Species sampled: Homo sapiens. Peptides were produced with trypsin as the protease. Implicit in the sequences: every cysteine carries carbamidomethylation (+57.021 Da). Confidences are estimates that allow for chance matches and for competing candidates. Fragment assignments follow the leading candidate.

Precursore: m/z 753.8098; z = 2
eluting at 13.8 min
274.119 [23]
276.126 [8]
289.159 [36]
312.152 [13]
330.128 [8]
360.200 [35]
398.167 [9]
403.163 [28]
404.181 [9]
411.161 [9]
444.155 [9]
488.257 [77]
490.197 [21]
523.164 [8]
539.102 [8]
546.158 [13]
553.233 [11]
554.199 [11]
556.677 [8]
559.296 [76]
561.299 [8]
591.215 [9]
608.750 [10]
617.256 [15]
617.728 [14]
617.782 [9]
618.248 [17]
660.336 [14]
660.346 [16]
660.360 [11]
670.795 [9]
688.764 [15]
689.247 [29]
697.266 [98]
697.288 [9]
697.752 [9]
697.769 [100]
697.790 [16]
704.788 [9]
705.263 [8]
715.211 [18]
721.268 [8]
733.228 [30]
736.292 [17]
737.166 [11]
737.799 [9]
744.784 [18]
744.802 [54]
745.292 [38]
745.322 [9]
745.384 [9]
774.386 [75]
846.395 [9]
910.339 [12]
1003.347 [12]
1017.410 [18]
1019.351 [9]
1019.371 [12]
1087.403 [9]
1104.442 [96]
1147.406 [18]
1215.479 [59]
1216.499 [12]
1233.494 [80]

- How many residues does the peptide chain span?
  13 residues in total.

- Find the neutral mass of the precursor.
  Applying (m/z − 1.00728) × 2 yields 1505.605 Da.

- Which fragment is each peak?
  274.119	b2+
289.159	y3+
360.200	y4+
403.163	b3+
488.257	y5+
490.197	b4+
546.158	internal-SY[Phospho]NT
559.296	y6+
617.256	y11++
660.346	y7+
688.764	y12-NH3++
697.266	y12++
697.769	y12++ isotope
715.211	b5-H2O+
733.228	b5+
744.802	precursor-H2O++
745.292	precursor-NH3++
774.386	y8+
1017.410	y9+
1019.351	b8+
1087.403	y10-NH3+
1104.442	y10+
1147.406	b9+
1215.479	y11-H2O+
1233.494	y11+

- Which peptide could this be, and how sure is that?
  ICESY[Phospho]NTAQAGGR
Confidence in the match: 0.99
Could also be: none close

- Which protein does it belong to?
  RING finger and CHY zinc finger domain-containing protein 1 (RCHY1, Q96PM5), residues 242 to 254.

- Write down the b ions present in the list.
  b2, b3, b4, b5, b8 and b9.